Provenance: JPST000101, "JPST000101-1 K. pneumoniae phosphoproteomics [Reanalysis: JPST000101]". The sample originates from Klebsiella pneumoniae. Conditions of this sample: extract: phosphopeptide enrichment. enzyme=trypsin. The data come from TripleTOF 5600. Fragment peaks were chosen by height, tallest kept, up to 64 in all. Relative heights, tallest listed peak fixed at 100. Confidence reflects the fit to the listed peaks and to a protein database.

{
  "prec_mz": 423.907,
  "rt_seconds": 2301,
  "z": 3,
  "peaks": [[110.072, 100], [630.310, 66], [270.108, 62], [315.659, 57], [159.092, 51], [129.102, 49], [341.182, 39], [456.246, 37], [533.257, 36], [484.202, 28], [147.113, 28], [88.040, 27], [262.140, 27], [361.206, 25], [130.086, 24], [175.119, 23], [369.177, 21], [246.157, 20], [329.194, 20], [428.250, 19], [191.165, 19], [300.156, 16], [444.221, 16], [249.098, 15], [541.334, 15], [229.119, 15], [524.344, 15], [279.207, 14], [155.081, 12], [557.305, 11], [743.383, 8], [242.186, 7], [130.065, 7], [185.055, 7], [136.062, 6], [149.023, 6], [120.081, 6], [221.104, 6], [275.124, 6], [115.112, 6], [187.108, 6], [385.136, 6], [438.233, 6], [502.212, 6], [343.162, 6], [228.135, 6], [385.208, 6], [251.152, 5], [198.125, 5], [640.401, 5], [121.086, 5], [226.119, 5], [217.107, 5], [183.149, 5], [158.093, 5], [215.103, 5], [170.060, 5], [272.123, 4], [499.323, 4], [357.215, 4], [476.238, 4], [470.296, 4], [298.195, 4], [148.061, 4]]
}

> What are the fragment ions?
y1 = 147.113; y2 = 262.140; y3 = 361.206; y4 = 476.238; y5 = 533.257; y6 = 630.310; y6(2+) = 315.659; b2 = 242.186; b4 = 470.296; b5 = 541.334; b6 = 640.401; y1-H2O = 129.102; y1-NH3 = 130.086; PGD internal = 270.108; GDV internal = 272.123; LDA internal = 300.156; KLD internal = 357.215; VPGD internal = 369.177; KLDA internal = 428.250; PGDVD internal = 484.202; imm(D) = 88.040

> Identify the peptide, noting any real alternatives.
IKLDAVPGDVDK (confidence 99%)

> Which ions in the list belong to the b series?
b2, b4, b5 and b6.

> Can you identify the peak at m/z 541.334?
Ion: b5. m/z: 541.334. Corresponds to the first 5 residues (IKLDA), charge 1+.

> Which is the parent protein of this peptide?
TerD family protein (IE979_00485, A0A927DP48), residues 93 to 104 (not unique: other genes encoding it, 3).